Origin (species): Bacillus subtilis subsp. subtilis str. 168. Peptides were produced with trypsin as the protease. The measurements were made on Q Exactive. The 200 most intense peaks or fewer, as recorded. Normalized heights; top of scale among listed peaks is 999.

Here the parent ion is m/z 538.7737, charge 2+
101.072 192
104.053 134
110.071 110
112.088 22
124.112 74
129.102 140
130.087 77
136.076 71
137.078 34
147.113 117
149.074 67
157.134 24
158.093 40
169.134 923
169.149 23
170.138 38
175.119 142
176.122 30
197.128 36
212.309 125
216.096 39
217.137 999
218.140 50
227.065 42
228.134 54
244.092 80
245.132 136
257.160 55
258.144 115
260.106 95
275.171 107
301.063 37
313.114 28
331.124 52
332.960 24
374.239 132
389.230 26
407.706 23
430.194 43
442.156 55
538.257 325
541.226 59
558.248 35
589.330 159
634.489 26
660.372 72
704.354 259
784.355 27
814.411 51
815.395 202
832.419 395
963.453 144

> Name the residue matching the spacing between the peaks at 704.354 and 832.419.
The gap equals 128.065 and corresponds to glutamine (Q), which has a residue mass of 128.059.

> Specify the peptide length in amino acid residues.
The peptide has 9 residues.

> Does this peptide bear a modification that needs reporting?
No, nothing to report.

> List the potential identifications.
  IMQDSQVQK, 0.99

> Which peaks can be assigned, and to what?
147.113 → y1
275.171 → y2
374.239 → y3
589.330 → y5
704.354 → y6
832.419 → y7
963.453 → y8
245.132 → b2
129.102 → y1-H2O
130.087 → y1-NH3
257.160 → y2-H2O
258.144 → y2-NH3
814.411 → y7-H2O
815.395 → y7-NH3
407.706 → y7-H2O++
217.137 → a2
216.096 → internal-SQ
228.134 → internal-QV
244.092 → internal-QD
260.106 → internal-MQ
313.114 → internal-QDS-H2O
331.124 → internal-QDS
430.194 → internal-DSQV
101.072 → imm(Q)
104.053 → imm(M)
218.140 → a2 isotope

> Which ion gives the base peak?
The peak at m/z 217.137 is assigned to a2, which represents the first 2 residues (IM), charge 1+, minus CO.

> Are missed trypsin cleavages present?
It has none.

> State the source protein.
Putative ATP-dependent helicase YeeB (yeeB, O34469), residues 467 to 475.

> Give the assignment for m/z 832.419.
The ion at m/z 832.419 is y7, corresponding to the last 7 residues (QDSQVQK), charge 1+.